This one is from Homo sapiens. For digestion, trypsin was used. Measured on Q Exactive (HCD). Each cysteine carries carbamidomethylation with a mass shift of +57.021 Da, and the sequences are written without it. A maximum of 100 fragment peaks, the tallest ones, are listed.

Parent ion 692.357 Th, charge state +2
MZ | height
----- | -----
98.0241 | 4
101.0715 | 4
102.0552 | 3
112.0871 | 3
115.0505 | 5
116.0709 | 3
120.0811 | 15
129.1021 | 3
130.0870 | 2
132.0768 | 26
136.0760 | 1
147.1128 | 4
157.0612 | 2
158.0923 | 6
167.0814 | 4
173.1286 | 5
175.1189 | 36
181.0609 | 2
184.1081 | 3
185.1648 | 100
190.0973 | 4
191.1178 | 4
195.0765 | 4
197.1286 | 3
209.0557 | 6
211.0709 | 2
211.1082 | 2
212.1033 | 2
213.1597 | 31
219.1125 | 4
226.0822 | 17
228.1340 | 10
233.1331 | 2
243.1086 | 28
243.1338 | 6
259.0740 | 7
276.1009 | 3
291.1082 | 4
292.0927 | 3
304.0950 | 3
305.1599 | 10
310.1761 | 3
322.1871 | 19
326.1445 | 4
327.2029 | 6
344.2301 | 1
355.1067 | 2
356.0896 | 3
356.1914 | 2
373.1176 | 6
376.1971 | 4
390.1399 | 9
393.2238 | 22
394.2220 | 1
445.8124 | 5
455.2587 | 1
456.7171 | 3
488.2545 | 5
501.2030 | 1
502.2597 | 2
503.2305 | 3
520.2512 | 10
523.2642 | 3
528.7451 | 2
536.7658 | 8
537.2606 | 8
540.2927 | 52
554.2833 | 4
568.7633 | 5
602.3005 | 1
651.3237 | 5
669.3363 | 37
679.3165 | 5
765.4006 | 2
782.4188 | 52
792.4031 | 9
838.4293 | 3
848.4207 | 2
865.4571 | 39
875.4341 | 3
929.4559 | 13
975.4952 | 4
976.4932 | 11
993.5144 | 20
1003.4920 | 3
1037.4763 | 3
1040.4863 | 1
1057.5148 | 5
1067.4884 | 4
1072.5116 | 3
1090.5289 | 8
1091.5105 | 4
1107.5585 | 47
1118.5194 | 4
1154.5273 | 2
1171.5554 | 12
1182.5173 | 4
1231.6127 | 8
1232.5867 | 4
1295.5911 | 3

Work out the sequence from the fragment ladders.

A neutral mass of 1382.699 Da follows from the precursor at m/z 692.357 with charge 2+.

y series, reading in from the C-terminus, initial value water plus a proton (19.018):
y1 175.1189: +156.1011 = R
y2 322.1871: +147.0682 = F
y3 393.2238: +71.0367 = A
y4 540.2927: +147.0689 = F
y5 669.3363: +129.0436 = E
y6 782.4188: +113.0825 = L/I
y7 929.4559: +147.0371 = M(+15.99)
y8 1057.5148: +128.0589 = Q
y9 1171.5554: +114.0406 = N
Last y ion to whole peptide (MH+): 212.15 = maybe L/I + V; order not shown

Stepping through the b ions from the N-terminus, beginning from a proton (1.007):
b2 213.1597: +212.1524 = maybe L/I + V; order not shown
b3 327.2029: +114.0432 = N
b4 455.2587: +128.0558 = Q
b5 602.3005: +147.0418 = M(+15.99)

From these steps alone: [212.1524]NQM(+15.99)LEFAFR. I and L are not distinguished.

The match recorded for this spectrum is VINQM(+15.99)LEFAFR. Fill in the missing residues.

The gap of 212.1524 is VI, calculated 212.152.
Peptide mass: 1382.702 Da (calculated).

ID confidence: 0.99
Explained peaks:
175.12,y1
322.19,y2
393.22,y3
540.29,y4
669.34,y5
782.42,y6
929.46,y7
1057.51,y8
1171.56,y9
213.16,b2
327.20,b3
455.26,b4
602.30,b5
158.09,y1-NH3
305.16,y2-NH3
376.20,y3-NH3
523.26,y4-NH3
651.32,y5-H2O
865.46,y7-CH4SO
456.72,y7-NH3++
993.51,y8-CH4SO
1040.49,y8-NH3
520.25,y8-H2O++
1107.56,y9-CH4SO
1154.53,y9-NH3
310.18,b3-NH3
185.16,a2
191.12,int. FA-CO
219.11,int. FA
228.13,int. IN
243.11,int. NQ
243.13,int. LE
276.10,int. QM(+15.99)
356.19,int. INQ
503.23,int. INQM(+15.99)
101.07,imm(Q)
102.06,imm(E)
112.09,imm(R-NH3)
120.08,imm(F)